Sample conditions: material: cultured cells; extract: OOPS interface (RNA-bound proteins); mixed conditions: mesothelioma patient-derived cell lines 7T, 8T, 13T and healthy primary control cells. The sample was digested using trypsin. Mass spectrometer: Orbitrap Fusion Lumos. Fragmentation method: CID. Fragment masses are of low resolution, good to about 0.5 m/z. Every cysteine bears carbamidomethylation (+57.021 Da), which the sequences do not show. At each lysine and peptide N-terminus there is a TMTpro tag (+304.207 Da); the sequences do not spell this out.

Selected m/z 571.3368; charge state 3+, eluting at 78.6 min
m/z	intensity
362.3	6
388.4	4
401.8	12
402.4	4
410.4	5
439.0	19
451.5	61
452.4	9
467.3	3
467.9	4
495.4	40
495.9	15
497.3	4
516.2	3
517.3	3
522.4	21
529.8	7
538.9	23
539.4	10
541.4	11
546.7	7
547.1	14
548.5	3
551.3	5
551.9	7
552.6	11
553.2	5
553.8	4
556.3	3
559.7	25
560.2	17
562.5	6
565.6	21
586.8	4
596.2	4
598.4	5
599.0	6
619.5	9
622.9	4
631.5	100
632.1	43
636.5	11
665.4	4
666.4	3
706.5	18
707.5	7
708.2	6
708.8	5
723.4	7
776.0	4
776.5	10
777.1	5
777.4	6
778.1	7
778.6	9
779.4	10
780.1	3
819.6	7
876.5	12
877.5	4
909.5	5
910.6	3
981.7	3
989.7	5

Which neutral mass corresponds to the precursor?
Taking the proton mass 1.00728 off the m/z and then multiplying by 3 gives 1710.989 Da.

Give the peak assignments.
439.0 b5++, 451.5 y1, 452.4 y1 isotope, 495.4 b6++, 522.4 y2, 538.9 b7++, 565.6 p-H2O+++, 619.5 y3-NH3, 631.5 b9++, 636.5 y3, 706.5 b3, 707.5 b3 isotope, 723.4 y4, 876.5 b5, 877.5 b5 isotope, 989.7 b6

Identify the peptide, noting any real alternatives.
TWNLGLSNAK
Confidence in the match: very high
Other possibilities: n/a